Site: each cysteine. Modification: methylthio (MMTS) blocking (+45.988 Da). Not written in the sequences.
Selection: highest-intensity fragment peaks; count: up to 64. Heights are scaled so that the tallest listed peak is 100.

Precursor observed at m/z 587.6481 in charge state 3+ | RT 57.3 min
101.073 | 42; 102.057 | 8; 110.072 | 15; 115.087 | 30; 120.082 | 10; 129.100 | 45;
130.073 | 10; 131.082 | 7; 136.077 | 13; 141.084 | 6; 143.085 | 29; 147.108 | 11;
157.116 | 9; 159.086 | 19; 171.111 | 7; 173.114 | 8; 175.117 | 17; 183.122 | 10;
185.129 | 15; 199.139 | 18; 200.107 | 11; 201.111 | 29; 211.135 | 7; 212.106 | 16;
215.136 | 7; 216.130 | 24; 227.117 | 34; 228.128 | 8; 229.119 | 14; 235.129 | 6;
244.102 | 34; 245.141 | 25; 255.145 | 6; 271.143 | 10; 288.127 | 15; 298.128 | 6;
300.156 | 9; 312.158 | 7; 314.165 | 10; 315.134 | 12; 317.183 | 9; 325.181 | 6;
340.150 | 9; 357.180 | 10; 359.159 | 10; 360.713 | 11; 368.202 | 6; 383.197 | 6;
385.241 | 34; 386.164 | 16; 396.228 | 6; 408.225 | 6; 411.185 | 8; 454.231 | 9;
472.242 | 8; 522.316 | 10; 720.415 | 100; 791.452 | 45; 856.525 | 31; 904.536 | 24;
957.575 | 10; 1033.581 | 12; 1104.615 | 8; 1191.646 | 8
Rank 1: AAQDIASAELAPTHPIR
Posterior probability: 99%
Other contenders: none
Mods: none; Monoisotopic mass: 1759.9217 Da; Error: +0.4 ppm; Explained intensity: 32%; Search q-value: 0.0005; Observed mass: 1759.922 Da; Residues the ladder does not order: A1-Q3, I5-A6, P12-T13, H14-I16
Peak assignments: 175.12 is y1; 522.32 is y4; 720.42 is y6; 360.71 is y6 2+; 791.45 is y7; 396.23 is y7 2+; 904.54 is y8; 1033.58 is y9; 1104.62 is y10; 1191.65 is y11; 271.14 is b3; 386.16 is b4; 115.09 is a2; 300.16 is internal-DIA; 102.06 is immonium E; 110.07 is immonium H

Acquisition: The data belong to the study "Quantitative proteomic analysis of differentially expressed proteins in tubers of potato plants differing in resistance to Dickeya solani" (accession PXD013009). The biological source of the sample is Solanum tuberosum. Experimental condition: material: tuber tissue. Proteins were subjected to digestion with trypsin. Mass spectrometer used: Q Exactive.